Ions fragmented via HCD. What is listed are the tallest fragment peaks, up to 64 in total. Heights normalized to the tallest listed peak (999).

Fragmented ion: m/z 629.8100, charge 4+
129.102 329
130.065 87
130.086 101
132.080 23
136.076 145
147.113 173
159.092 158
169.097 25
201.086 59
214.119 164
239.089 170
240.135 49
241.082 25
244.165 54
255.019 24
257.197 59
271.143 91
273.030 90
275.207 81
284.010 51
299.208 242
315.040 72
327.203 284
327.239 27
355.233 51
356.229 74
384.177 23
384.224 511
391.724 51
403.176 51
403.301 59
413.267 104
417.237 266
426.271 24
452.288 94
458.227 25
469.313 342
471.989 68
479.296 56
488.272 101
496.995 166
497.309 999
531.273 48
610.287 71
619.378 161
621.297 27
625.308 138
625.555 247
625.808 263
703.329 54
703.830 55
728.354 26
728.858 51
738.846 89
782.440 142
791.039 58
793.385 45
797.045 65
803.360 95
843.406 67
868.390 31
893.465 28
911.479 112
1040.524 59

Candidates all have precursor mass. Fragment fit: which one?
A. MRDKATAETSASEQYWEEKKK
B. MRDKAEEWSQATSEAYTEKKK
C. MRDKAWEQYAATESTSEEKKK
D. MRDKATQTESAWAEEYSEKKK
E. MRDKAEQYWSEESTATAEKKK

Answer D: MRDKATQTESAWAEEYSEKKK.

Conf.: 99%
Matched peaks:
129.102	y1-18
625.808	p-17^4 isotope
625.555	p-17^4
147.113	y1
619.378	y5
159.092	W immonium
136.076	Y immonium
782.440	y6
625.308	p-18^4
911.479	y7
130.086	y1-17
803.360	b14^2
738.846	b13^2
275.207	y2
610.287	b11^2
843.406	y14^2
1040.524	y8
257.197	y2-18
403.301	y3
703.830	b12^2 isotope
703.329	b12^2
391.724	y6^2
403.176	b3
531.273	b4
893.465	y7-18
728.354	y12^2
458.227	b8-17^2